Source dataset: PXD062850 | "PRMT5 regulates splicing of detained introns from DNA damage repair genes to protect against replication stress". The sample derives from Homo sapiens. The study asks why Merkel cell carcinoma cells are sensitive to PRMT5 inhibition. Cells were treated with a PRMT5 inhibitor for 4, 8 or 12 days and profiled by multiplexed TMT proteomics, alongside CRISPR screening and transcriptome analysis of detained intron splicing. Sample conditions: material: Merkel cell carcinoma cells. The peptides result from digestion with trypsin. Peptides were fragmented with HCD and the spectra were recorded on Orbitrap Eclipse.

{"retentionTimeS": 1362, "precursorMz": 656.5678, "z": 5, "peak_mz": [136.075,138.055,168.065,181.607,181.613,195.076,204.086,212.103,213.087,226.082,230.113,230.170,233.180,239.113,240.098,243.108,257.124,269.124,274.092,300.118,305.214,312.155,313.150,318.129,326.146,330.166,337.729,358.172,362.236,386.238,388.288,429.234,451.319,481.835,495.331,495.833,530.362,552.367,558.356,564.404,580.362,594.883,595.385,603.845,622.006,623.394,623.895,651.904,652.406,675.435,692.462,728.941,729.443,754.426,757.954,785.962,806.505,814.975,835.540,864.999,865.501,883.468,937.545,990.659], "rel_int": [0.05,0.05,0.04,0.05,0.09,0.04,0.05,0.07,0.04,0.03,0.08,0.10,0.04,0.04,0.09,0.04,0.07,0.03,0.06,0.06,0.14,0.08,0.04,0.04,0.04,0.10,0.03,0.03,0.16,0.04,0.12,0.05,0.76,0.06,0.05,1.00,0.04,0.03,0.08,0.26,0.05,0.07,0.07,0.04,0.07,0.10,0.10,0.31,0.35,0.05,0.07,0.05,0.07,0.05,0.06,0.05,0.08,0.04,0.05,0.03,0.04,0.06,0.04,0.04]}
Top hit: [+304.2071]-GPVK[+304.2071]PTGGPGGGGTQTQQQMNQLK[+304.2071], probability 99%
PTMs: a TMTpro tag on the N-terminus, a TMTpro tag on K4 and a TMTpro tag on K24
Theoretical neutral mass: 3277.8023 Da
Share of listed intensity explained: 71%
Bonds covered: 15 of 23
Measured neutral mass: 3277.803 Da
Stretches of unproven order: P2-V3, P5-T6, P9-G10, G13-T14, Q15-Q19
Ions assigned:
451.32	y1
564.40	y2
692.46	y3
806.51	y4
937.55	y5
883.47	y13^2
362.24	b1
558.36	b3
990.66	b4
495.83	b4^2
594.88	b6^2
623.39	b7^2
651.90	b8^2
728.94	b10^2
785.96	b12^2
865.00	b14^2
675.44	y3-17
530.36	a3
212.10	int GGP
230.11	int TQ
243.11	int NQ
257.12	int QQ
269.12	int GGPG
313.15	int PTGG
326.15	int PGGGG
358.17	int QTQ
305.21	whole tag
595.39	b6^2 isotope
623.90	b7^2 isotope
652.41	b8^2 isotope
729.44	b10^2 isotope
865.50	b14^2 isotope